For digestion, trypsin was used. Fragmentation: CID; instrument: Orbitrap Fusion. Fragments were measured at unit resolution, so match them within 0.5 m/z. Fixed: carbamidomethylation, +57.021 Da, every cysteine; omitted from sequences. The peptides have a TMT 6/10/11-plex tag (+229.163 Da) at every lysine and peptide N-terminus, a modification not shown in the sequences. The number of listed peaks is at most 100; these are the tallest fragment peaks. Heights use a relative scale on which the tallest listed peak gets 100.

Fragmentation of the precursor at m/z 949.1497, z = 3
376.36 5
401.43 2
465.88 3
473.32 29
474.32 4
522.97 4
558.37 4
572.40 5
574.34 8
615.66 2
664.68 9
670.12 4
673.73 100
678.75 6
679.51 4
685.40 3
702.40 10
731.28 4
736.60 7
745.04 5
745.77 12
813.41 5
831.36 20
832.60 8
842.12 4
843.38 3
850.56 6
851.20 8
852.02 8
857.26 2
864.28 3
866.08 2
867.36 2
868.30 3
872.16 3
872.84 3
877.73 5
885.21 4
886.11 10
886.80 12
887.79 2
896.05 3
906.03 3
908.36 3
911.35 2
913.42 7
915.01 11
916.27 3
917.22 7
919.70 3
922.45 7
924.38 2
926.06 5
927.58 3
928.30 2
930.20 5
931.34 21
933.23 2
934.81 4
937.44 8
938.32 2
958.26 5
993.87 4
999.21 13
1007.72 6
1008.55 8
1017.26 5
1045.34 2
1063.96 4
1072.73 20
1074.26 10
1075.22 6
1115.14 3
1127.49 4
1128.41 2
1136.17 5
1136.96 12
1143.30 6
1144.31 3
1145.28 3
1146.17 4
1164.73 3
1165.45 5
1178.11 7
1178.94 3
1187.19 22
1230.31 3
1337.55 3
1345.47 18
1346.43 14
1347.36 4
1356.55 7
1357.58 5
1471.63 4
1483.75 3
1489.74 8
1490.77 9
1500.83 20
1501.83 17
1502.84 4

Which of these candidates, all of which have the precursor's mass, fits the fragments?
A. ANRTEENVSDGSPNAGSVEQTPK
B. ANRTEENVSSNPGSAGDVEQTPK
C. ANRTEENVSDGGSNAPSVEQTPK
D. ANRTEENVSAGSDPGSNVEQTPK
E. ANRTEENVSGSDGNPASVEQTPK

A.

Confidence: 0.99
Fragment assignments:
y1 376.36
y2 473.32
y3 574.34
y4 702.40
y5 831.36
y13 1500.83
y15 2+ 852.02
b10 1345.47
b10 2+ 673.73
b12 1489.74
b12 2+ 745.77
b15 2+ 886.80
b16 2+ 915.01
b19 2+ 1072.73
b20 2+ 1136.96
b21 2+ 1187.19
y5-H2O 813.41
b18-H2O 2+ 999.21
y2 isotope 474.32
b10 isotope 1346.43
b12 isotope 1490.77
y13 isotope 1501.83